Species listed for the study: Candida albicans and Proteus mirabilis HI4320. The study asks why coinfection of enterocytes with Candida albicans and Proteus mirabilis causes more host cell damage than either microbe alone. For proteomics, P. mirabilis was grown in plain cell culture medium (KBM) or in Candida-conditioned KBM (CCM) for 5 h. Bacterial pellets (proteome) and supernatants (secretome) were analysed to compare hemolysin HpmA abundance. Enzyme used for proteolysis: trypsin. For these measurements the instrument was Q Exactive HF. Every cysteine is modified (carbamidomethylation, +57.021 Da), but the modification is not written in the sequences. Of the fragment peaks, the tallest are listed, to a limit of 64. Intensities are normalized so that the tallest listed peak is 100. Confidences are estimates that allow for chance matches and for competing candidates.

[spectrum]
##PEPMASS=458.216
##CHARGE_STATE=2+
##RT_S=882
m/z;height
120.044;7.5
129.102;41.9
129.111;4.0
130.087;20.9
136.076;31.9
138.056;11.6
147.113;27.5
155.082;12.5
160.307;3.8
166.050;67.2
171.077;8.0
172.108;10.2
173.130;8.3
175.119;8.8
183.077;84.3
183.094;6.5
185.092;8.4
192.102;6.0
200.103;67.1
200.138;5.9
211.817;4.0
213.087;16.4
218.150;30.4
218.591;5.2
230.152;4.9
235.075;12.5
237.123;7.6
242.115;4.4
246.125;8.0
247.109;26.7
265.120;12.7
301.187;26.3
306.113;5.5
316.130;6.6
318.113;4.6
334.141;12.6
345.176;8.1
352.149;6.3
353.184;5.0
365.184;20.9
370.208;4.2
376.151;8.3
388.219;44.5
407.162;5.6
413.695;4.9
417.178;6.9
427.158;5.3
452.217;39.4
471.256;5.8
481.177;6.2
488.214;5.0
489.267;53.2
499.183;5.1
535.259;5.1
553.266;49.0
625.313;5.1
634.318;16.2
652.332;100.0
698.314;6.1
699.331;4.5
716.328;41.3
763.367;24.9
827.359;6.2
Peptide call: AQYTSM[Oxidation]AK
Probability correct: 99%
Modifications: oxidation on M6; Explained intensity: 67%; Bonds covered: 6 of 7; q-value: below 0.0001; Species: Proteus mirabilis; Stretches of unproven order: A1-Q2
What each peak is:
652.33: y6-CH4SO
183.08: b2-NH3
200.10: b2
489.27: y5-CH4SO
553.27: y5
388.22: y4-CH4SO
129.10: y1-H2O
716.33: y6
452.22: y4
136.08: imm. Y
218.15: y2
147.11: y1
301.19: y3-CH4SO
365.18: y3
130.09: y1-NH3
334.14: YTS-H2O internal
172.11: a2
352.15: YTS internal
827.36: y7-NH3
698.31: y6-H2O
200.14: y2-H2O
407.16: TSM[Oxidation]A internal
306.11: SM[Oxidation]A internal
499.18: YTSM[Oxidation] internal
535.26: y5-H2O
413.70: y7-H2O++